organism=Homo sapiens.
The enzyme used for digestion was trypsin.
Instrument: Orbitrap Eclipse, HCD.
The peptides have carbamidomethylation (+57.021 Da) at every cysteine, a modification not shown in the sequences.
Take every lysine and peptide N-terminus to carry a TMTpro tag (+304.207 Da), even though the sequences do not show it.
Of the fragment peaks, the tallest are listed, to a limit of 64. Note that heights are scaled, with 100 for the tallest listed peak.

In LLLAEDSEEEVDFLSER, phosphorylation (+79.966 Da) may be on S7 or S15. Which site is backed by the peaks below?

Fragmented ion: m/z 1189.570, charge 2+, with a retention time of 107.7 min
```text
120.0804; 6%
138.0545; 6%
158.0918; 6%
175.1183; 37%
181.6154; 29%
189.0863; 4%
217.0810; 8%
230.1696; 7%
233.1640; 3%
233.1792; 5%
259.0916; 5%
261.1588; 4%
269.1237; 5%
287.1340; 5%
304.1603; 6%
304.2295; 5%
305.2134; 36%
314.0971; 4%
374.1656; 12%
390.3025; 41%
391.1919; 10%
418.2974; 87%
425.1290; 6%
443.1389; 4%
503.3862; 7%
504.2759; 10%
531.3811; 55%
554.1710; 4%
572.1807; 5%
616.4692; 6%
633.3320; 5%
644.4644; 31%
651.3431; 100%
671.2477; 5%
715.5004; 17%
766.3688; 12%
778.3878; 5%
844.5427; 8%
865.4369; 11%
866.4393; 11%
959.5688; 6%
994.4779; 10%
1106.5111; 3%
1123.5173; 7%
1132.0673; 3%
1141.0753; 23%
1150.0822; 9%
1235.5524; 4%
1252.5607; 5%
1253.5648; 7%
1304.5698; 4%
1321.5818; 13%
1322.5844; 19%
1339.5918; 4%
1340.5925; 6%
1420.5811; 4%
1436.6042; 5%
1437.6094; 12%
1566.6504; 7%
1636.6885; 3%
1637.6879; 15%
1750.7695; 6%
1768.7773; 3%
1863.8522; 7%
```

The site that agrees with y5 at 651.3431, y6 at 766.3688 and y7 at 865.4369 is S7 and not S15. The peptide is LLLAEDS(+79.97)EEEVDFLSER, with the modification on S7.

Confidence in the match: 0.99
Marked peaks:
ion	m/z
immonium F	120.0804
y1-NH3	158.0918
y1	175.1183
internal-SE-CO	189.0863
internal-SE	217.0810
internal-FL-CO	233.1640
internal-EE	259.0916
internal-FL	261.1588
y2-NH3	287.1340
y2	304.1603
tag ion	305.2134
y3-NH3	374.1656
a1	390.3025
y3	391.1919
b1	418.2974
a2	503.3862
y4	504.2759
b2	531.3811
a3	616.4692
y5-H2O	633.3320
b3	644.4644
y5	651.3431
b4	715.5004
y6	766.3688
b5	844.5427
y7	865.4369
y7 iso1	866.4393
b6	959.5688
y8	994.4779
y9	1123.5173
y10	1252.5607
y10 iso1	1253.5648
y11-H3PO4	1321.5818
y11-H3PO4 iso1	1322.5844
y12-H3PO4	1436.6042
y14-H3PO4	1636.6885